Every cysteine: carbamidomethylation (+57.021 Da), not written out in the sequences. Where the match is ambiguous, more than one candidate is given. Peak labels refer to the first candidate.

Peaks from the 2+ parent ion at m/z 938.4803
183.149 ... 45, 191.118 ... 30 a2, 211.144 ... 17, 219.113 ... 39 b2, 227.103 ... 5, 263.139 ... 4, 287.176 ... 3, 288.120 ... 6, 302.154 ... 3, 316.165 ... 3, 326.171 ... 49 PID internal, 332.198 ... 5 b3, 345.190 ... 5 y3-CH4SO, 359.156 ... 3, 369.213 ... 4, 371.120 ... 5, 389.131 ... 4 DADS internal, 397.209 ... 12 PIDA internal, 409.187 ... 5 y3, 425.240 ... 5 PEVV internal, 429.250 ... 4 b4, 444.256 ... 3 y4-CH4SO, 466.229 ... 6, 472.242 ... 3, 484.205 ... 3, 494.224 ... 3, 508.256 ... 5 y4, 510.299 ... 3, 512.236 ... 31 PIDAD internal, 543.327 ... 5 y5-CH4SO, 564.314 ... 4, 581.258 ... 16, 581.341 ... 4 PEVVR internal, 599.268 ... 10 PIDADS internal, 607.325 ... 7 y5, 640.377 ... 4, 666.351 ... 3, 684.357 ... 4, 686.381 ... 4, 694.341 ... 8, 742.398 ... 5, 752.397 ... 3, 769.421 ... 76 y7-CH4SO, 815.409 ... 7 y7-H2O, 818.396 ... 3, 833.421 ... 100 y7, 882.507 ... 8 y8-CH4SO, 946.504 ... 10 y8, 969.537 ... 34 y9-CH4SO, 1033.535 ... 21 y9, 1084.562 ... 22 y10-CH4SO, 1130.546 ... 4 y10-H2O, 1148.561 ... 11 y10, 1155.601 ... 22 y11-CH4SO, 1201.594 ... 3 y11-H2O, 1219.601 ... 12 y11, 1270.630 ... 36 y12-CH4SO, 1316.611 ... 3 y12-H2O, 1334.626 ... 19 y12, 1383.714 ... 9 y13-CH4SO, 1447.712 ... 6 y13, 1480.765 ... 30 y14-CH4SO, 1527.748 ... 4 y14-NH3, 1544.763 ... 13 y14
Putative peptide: AFLPIDADSIPEVVRSM(ox)
Probability correct: 0.99
Not ruled out: nothing close
Chemical formula: C83H134N20O27S
Calculated monoisotopic mass: 1874.9448 Da
Explained intensity: 80%
Backbone bonds with an ion: 12 of 16
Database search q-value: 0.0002
Protein match: Vitellogenin-6 (vit-6, P18948)
Protein positions: 811-827
Protein's organism: Caenorhabditis elegans
Measured neutral mass: 1874.946 Da
Termini: one end was not made by the enzyme

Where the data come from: Origin (species): Caenorhabditis elegans. Sample details: strain: syp-4::ha(ie29); gfp::cosa-1(meIs8); genotype: HA-tagged SYP-4, GFP-tagged COSA-1; material: meiotic nuclei from germline; time: young adult (48 hours after L1); medium: peptone-enriched nematode growth medium with E. coli OP50; treatment: bait: anti-HA antibody (SYP-4::HA); extract: anti-HA immunoprecipitation, in-gel digestion. The proteins had been digested by chymotrypsin.